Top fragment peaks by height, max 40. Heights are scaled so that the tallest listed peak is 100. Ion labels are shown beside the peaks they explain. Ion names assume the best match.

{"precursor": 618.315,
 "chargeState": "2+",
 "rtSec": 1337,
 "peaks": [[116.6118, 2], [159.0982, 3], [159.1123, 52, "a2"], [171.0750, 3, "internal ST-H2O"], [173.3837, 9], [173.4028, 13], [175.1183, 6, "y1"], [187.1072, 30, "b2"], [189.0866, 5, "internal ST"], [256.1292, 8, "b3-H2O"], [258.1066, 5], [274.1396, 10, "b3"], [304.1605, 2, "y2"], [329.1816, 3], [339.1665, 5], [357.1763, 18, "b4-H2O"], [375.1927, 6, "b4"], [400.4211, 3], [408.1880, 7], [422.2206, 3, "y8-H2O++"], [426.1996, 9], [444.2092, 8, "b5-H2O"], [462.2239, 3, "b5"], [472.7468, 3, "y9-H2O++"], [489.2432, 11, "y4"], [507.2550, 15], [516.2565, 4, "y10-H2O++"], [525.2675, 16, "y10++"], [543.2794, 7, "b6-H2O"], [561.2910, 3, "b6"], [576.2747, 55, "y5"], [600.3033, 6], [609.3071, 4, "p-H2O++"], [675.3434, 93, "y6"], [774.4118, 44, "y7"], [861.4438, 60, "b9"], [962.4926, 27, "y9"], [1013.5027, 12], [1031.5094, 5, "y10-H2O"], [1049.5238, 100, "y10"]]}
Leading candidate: SVSTSVVSNAER
Assignment confidence: firm
Alternative assignments: none in contention
PTMs: none
Theoretical neutral mass: 1234.6153 Da
Share of listed intensity explained: 87%
Bond coverage: 10 of 11
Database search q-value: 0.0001
Species: Ferrimicrobium acidiphilum

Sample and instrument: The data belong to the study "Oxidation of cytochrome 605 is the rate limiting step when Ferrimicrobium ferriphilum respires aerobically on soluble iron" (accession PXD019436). Sample from Ferrimicrobium acidiphilum DSM 19497. Sample conditions: run type: fraction series; strain: DSM 19497; material: cells; fraction: basic reverse phase fraction 04. Enzyme: trypsin. MS/MS on Orbitrap Fusion, fragmentation by HCD.